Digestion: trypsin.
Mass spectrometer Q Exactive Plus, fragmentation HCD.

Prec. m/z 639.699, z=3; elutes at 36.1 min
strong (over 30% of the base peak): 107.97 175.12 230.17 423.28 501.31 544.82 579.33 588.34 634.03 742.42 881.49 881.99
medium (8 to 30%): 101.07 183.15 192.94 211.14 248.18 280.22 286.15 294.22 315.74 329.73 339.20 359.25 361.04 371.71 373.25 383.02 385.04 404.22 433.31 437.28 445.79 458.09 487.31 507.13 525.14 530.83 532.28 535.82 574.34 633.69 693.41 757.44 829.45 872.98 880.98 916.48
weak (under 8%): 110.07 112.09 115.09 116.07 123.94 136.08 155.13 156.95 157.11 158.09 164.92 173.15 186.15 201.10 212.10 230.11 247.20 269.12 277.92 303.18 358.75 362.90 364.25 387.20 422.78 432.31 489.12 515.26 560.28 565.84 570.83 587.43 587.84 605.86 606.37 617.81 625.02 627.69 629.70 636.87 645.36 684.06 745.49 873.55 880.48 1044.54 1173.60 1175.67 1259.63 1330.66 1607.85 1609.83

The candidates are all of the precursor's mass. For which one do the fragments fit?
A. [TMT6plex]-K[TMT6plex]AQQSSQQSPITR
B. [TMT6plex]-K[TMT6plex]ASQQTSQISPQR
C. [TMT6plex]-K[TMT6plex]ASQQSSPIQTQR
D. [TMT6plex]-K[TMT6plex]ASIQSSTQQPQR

Option C. Counting the matched b and y ions gives 10 for A, 14 for B, 26 for C and 9 for D.

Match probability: 99%
Annotation:
101.07	immonium Q
112.09	immonium R-NH3
157.11	y1-H2O
158.09	y1-NH3
175.12	y1
183.15	internal-PI-CO
211.14	internal-PI
212.10	internal-QT-H2O
230.11	internal-QT
230.17	cleaved tag
286.15	y2-NH3
294.22	b1^2+
303.18	y2
329.73	b2^2+
339.20	internal-PIQ
364.25	b3-H2O^2+
371.71	y6^2+
373.25	b3^2+
387.20	y3-NH3
404.22	y3
437.28	b4^2+
501.31	b5^2+
515.26	y4-NH3
532.28	y4
535.82	b6-H2O^2+
544.82	b6^2+
579.33	b7-H2O^2+
587.43	b1
588.34	b7^2+
633.69	precursor-H2O^3+
634.03	precursor-NH3^3+
636.87	b8^2+
645.36	y5
693.41	b9^2+
742.42	y6
745.49	b3
757.44	b10^2+
829.45	y7
873.55	b4
916.48	y8
1044.54	y9
1175.67	b7
1259.63	y11
1330.66	y12